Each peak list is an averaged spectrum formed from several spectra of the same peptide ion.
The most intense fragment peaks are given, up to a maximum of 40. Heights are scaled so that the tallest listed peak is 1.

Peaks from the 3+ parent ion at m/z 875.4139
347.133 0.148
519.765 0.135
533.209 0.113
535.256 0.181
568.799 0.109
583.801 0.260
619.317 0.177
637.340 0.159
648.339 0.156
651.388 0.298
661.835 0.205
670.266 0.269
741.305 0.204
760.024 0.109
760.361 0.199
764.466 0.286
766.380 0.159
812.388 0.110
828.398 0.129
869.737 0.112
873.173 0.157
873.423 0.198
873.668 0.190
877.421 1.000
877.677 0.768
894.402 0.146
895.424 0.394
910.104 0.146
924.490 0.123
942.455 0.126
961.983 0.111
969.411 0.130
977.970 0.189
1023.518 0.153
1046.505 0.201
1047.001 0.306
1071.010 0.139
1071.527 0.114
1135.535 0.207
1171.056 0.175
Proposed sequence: SC(cam)VWHALDFADGELKEEMFAIR (confidence 0.99)
PTMs: carbamidomethylation on C2
Formula: C117H174N30O35S2
Matched intensity: 52%
Cleavages seen: 11 of 21
Peak assignments:
347.133 0.148 "b3"
519.765 0.135 "unassigned"
533.209 0.113 "b4"
535.256 0.181 "unassigned"
568.799 0.109 "y9(2+)"
583.801 0.260 "unassigned"
619.317 0.177 "unassigned"
637.340 0.159 "y5"
648.339 0.156 "unassigned"
651.388 0.298 "unassigned"
661.835 0.205 "y11(2+)"
670.266 0.269 "b5"
741.305 0.204 "b6"
760.024 0.109 "y19(3+)"
760.361 0.199 "y19(3+) iso1"
764.466 0.286 "unassigned"
766.380 0.159 "y6"
812.388 0.110 "unassigned"
828.398 0.129 "y14(2+)"
869.737 0.112 "precursor-NH3(3+)"
873.173 0.157 "unassigned"
873.423 0.198 "unassigned"
873.668 0.190 "unassigned"
877.421 1.000 "y7-H2O"
877.677 0.768 "unassigned"
894.402 0.146 "unassigned"
895.424 0.394 "y7"
910.104 0.146 "unassigned"
924.490 0.123 "unassigned"
942.455 0.126 "y16(2+)"
961.983 0.111 "unassigned"
969.411 0.130 "b8"
977.970 0.189 "y17(2+)"
1023.518 0.153 "y8"
1046.505 0.201 "y18(2+)"
1047.001 0.306 "y18(2+) iso1"
1071.010 0.139 "unassigned"
1071.527 0.114 "unassigned"
1135.535 0.207 "unassigned"
1171.056 0.175 "unassigned"

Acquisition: In terms of species, the sample is from Zea mays. Note that fragmentation was by CID.